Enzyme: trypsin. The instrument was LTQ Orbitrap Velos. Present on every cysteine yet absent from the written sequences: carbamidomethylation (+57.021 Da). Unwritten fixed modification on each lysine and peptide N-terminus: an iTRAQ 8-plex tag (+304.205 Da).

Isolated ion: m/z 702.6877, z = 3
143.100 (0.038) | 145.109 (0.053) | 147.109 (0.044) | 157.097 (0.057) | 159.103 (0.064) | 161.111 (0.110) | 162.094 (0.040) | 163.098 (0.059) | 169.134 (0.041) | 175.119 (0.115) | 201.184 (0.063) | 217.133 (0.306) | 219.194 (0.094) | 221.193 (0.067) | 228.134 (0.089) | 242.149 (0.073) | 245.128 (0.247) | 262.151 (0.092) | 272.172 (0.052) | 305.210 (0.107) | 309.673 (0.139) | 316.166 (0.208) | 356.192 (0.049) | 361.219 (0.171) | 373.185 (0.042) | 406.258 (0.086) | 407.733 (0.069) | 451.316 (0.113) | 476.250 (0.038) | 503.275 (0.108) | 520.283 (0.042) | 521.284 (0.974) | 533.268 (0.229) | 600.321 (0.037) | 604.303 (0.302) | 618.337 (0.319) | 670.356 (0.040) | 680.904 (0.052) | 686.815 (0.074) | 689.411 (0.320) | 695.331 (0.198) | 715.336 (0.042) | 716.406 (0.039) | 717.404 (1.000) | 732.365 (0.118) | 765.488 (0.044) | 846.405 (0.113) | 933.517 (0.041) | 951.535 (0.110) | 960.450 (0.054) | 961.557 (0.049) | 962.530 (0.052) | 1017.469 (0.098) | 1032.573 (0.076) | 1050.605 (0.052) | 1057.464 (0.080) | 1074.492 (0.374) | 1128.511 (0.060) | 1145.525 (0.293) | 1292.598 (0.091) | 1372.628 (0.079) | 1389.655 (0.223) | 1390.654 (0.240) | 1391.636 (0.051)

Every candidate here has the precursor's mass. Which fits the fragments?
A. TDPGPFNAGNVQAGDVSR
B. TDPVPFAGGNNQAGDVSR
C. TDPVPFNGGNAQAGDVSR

Answer: B

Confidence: confident, 99%
Matched peaks:
* 175.119 = y1
* 245.128 = y2-NH3
* 262.151 = y2
* 305.210 = intact tag
* 316.166 = internal PFA
* 361.219 = y3
* 373.185 = internal PFAG
* 406.258 = b1
* 476.250 = y4
* 503.275 = b2-H2O
* 521.284 = b2
* 533.268 = y5
* 600.321 = b3-H2O
* 604.303 = y6
* 618.337 = b3
* 686.815 = y14-NH3++
* 689.411 = a4
* 695.331 = y14++
* 715.336 = y7-NH3
* 717.404 = b4
* 732.365 = y7
* 846.405 = y8
* 960.450 = y9
* 1017.469 = y10
* 1032.573 = b7
* 1057.464 = y11-NH3
* 1074.492 = y11
* 1128.511 = y12-NH3
* 1145.525 = y12
* 1292.598 = y13
* 1372.628 = y14-NH3
* 1389.655 = y14
* 1390.654 = y14 isotope